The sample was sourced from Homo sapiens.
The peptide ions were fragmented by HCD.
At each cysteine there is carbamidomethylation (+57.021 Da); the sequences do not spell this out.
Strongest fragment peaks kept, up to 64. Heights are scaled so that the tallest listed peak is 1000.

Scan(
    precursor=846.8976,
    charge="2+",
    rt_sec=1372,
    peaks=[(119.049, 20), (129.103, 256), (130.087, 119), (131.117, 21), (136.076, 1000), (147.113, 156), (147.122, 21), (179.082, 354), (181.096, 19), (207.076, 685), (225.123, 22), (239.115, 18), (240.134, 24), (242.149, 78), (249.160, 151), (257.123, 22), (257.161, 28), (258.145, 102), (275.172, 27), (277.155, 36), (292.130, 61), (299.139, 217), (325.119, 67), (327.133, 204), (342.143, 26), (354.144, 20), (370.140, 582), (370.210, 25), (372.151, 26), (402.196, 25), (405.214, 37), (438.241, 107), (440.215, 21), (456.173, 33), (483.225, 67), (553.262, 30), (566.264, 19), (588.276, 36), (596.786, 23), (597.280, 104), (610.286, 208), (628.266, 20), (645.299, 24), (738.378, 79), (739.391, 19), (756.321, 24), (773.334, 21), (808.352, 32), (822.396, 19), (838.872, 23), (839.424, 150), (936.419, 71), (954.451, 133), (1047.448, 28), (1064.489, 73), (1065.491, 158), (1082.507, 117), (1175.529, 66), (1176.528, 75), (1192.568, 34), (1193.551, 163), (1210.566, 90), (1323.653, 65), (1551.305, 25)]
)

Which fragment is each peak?
- y1-H2O, 129.103
- y1-NH3, 130.087
- imm Y, 136.076
- y1, 147.113
- a1, 179.082
- b1, 207.076
- int IQ, 242.149
- int YI-CO, 249.160
- int QQ, 257.123
- y2-H2O, 257.161
- y2-NH3, 258.145
- y2, 275.172
- int YI, 277.155
- int YQ, 292.130
- a2, 342.143
- b2, 370.140
- int IQQ, 370.210
- int QQD, 372.151
- int DTKG, 402.196
- int YIQ, 405.214
- b3, 483.225
- y4, 553.262
- y10-H2O^2+, 596.786
- y10-NH3^2+, 597.280
- y5, 610.286
- y6, 738.378
- y7-NH3, 822.396
- y7, 839.424
- y8, 954.451
- y9-H2O, 1064.489
- b8-H2O, 1065.491
- y9, 1082.507
- y10-H2O, 1192.568
- y10-NH3, 1193.551
- y10, 1210.566
- y11, 1323.653

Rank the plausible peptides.
1. [Carbamyl]-YYIQQDTKGDYQK [0.99]

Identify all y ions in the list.
y1, y2, y4, y5, y6, y7, y8, y9, y10 and y11.